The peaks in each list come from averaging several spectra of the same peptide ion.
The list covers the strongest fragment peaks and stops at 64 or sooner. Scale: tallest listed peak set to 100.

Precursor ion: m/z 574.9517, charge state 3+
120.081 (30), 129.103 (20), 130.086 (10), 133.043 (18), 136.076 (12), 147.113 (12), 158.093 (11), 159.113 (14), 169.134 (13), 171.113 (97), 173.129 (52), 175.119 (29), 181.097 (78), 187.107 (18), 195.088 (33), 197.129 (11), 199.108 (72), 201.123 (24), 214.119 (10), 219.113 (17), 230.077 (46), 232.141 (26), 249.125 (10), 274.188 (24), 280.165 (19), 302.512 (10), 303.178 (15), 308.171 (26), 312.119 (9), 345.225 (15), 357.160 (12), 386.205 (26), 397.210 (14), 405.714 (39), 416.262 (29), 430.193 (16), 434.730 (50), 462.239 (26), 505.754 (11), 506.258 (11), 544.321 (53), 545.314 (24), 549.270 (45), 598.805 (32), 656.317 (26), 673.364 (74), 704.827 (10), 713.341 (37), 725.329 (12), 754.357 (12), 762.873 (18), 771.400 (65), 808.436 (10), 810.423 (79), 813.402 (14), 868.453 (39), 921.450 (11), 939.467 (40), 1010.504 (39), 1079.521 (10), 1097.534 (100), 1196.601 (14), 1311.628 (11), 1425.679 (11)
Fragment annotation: {"y(1)": 175.119, "y(2)": 232.141, "y(3)": 345.225, "y(4)": 416.262, "y(5)": 544.321, "y(6)": 673.364, "y(7)": 810.423, "y(7)²⁺": 405.714, "y(8)": 939.467, "y(9)": 1010.504, "y(9)²⁺": 505.754, "y(10)": 1097.534, "y(10)²⁺": 549.270, "y(11)": 1196.601, "y(11)²⁺": 598.805, "y(12)": 1311.628, "y(12)²⁺": 656.317, "y(13)": 1425.679, "y(14)²⁺": 762.873, "y(15)²⁺": 813.402, "b(2)": 199.108, "b(7)": 713.341, "y(1)-NH3": 158.093, "y(8)-H2O": 921.450, "y(10)-H2O": 1079.521, "y(13)-NH3²⁺": 704.827, "y(14)-NH3²⁺": 754.357, "b(2)-H2O": 181.097, "b(3)-H2O": 280.165, "a(2)": 171.113, "internal VS-CO": 159.113, "internal TV-CO": 173.129, "internal VS": 187.107, "internal TV": 201.123, "internal VN": 214.119, "internal ND": 230.077, "internal TVND": 430.193, "y(9)²⁺+i": 506.258}
Best match: PTVNDVSAEHEQALGR, probability 0.99
Calculated monoisotopic mass: 1721.8333 Da
Bonds covered: 15 of 15
Protein's organism: Escherichia coli

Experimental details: The sample originates from Escherichia coli. Fragmentation was done with HCD.